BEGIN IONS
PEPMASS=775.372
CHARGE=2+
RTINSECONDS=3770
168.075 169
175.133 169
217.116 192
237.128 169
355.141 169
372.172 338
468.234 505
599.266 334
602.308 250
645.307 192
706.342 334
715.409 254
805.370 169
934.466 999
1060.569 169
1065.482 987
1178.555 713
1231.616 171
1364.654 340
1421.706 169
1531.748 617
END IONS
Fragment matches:
y(6)	706.342
y(8)	934.466
y(9)	1065.482
y(10)	1178.555
y(11)	1364.654
b(3)	372.172
b(2)-H2O	168.075
b(3)-NH3	355.141
b(5)-NH3	599.266
Top hit: QGWLMEVTDSLDR (high)
Cleavages seen: 5 of 12; Protein's organism: Mus musculus; Order not fixed by the main ion series: Q1-G2, E6-V7, T8-R13

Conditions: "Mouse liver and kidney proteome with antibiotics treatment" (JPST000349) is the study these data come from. organism=Mus musculus. The protease here was trypsin. Spectra from TripleTOF 5600.